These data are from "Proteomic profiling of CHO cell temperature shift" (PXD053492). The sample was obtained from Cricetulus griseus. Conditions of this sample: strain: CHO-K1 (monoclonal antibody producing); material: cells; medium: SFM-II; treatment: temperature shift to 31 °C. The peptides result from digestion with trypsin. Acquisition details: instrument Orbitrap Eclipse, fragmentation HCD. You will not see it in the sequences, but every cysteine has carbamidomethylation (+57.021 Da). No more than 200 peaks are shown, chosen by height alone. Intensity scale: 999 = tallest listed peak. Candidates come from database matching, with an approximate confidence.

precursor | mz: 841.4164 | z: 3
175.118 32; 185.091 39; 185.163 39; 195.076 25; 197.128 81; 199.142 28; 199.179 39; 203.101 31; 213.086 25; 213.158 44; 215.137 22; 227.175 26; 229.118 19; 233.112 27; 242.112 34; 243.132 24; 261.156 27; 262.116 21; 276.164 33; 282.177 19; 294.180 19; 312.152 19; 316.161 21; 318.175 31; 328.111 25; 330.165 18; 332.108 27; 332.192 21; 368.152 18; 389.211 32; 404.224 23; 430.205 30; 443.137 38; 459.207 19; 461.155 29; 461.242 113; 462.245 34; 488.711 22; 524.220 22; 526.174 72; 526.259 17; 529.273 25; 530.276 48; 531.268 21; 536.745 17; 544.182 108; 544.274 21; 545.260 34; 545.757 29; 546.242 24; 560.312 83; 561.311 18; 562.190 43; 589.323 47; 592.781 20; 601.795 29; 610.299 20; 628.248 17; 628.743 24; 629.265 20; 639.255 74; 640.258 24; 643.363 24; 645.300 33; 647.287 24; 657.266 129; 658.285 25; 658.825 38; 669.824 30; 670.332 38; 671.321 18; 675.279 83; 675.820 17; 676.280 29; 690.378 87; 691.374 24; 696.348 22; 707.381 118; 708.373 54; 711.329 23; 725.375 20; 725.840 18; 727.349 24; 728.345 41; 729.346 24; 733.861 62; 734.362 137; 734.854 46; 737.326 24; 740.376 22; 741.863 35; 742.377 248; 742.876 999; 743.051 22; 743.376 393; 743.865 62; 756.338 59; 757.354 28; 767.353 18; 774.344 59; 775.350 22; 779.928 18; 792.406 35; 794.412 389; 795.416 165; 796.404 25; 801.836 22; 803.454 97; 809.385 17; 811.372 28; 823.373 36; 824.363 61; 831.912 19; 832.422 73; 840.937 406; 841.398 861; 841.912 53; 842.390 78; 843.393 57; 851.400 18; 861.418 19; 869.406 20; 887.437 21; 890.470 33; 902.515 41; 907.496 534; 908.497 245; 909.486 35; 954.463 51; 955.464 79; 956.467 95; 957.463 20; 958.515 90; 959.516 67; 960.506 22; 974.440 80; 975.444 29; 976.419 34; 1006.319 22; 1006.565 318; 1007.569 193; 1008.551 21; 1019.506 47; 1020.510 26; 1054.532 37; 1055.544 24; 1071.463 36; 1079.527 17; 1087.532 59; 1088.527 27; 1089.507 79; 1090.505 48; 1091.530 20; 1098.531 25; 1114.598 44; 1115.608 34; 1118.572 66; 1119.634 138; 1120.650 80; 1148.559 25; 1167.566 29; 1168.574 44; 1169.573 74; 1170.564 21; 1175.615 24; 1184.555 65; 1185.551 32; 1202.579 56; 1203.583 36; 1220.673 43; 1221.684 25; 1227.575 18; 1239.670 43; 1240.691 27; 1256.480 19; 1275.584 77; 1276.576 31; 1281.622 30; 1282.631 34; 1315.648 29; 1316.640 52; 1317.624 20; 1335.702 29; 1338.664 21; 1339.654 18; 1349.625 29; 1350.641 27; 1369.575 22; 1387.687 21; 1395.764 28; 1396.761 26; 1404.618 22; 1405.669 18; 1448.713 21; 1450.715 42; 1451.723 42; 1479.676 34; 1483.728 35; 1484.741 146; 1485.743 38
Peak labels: 261.156 (y2), 332.192 (y3), 589.323 (y6), 690.378 (y7), 803.454 (y8), 902.515 (y9), 1118.572 (y11), 1175.615 (y12), 1338.664 (y13), 809.385 (b8), 1071.463 (b10), 1184.555 (b11), 592.781 (b11^2), 1404.618 (b13), 737.326 (b14-H2O^2), 801.836 (b15-H2O^2), 851.400 (b16-H2O^2), 1185.551 (b11+i)
Candidate: SASDPIHTFDLYGSEVITGTVANK
Chance of being right: 90%
Other contenders: -
Calculated monoisotopic mass: 2521.2336 Da; Precursor mass error: -2.5 ppm; From protein: WD repeat-containing protein 81 (Wdr81, A0A9J7GD94); Protein positions: 1871-1894; Taxon: Cricetulus griseus
Likely co-fragmented peptide: ETDDTLVLSFVGQTR, charge 2, m/z 840.92; its peaks: 175.118 (y1), 276.164 (y2), 404.224 (y3), 461.242 (y4), 560.312 (y5), 562.190 (b5), 675.279 (b6), 707.381 (y6), 774.344 (b7), 794.412 (y7), 907.496 (y8), 1006.565 (y9), 1119.634 (y10), 1405.669 (b13)